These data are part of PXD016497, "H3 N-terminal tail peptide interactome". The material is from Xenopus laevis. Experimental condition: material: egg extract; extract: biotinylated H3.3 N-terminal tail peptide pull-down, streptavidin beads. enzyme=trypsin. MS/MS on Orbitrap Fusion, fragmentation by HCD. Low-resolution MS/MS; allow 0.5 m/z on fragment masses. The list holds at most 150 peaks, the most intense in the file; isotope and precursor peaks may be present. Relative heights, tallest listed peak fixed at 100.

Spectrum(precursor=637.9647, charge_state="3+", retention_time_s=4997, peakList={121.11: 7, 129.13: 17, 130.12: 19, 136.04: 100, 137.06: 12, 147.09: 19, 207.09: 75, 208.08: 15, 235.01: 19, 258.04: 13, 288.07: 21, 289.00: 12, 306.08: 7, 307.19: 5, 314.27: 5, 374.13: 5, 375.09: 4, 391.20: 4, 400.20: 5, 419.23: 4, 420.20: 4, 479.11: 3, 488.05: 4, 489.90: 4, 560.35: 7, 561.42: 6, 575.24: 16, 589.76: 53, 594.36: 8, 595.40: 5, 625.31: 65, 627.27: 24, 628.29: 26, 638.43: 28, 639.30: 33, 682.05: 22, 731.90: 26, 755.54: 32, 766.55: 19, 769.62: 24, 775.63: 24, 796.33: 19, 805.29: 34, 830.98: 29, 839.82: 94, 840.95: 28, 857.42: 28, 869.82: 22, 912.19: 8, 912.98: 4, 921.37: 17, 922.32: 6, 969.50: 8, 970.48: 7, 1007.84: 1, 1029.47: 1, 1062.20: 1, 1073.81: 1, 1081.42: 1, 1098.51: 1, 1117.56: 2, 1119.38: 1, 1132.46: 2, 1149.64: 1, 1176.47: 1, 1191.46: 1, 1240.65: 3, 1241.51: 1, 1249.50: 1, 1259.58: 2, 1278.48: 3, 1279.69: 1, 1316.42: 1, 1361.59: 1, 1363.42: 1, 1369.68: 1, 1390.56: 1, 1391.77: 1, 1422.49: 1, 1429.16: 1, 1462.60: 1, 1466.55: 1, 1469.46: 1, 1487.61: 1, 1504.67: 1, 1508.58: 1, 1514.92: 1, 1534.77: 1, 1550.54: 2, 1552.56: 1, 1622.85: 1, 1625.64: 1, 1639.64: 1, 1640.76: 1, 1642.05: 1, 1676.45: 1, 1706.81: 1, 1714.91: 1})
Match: TRQEMEDVCGLTVSESK (confidence 0.75)
Observed mass: 1910.872 Da
Fragment annotation: 839.82: b15 2+, 830.98: b15-H2O 2+, 628.29: b5-H2O, 731.90: b13 2+, 775.63: b14 2+, 682.05: b12 2+, 766.55: b14-H2O 2+, 147.09: y1, 129.13: y1-H2O, 575.24: b10 2+, 258.04: b2 or b4 2+, 560.35: y11-H2O 2+